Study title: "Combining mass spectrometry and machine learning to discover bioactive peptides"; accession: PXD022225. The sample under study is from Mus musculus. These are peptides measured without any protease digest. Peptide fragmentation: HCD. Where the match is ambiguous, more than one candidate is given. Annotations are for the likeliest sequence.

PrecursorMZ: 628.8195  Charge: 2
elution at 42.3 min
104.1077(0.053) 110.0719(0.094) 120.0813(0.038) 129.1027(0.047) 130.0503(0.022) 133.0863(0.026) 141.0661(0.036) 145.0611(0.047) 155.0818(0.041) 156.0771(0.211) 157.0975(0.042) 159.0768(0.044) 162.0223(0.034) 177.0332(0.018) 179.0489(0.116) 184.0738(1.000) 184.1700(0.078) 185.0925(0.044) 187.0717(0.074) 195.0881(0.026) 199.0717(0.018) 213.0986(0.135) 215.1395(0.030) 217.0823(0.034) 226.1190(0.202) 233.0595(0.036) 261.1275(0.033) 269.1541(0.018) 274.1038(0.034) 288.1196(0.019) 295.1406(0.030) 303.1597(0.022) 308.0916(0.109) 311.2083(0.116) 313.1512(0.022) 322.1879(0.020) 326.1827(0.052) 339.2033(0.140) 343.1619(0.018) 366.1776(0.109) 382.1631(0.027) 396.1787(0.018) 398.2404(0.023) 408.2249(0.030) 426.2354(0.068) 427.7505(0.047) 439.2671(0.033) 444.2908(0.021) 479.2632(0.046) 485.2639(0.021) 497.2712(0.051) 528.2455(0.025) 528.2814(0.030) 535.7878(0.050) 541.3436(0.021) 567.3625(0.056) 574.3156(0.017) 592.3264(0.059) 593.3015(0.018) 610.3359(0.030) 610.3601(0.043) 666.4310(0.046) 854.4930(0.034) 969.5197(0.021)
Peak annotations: 156.0771 y1, 213.0986 y2, 326.1827 y3, 439.2671 y4, 567.3625 y5, 666.4310 y6, 854.4930 y8, 427.7505 y8++, 969.5197 y9, 485.2639 y9++, 535.7878 y10++, 593.3015 y11++, 187.0717 b2, 288.1196 b3, 195.0881 y2-H2O, 159.0768 a2, 274.1038 TDG internal, 110.0719 Imm-H
Interpretation: ADTDGMVKILGH 0.99
Mods: none
Molecular formula: C53H89N15O18S
Calculated mass: 1255.6231 Da
Share of listed intensity explained: 25%
Bonds covered: 10 of 11
Species: Mus musculus
Observed mass: 1255.624 Da
Residues whose order the peaks leave open: G5-M6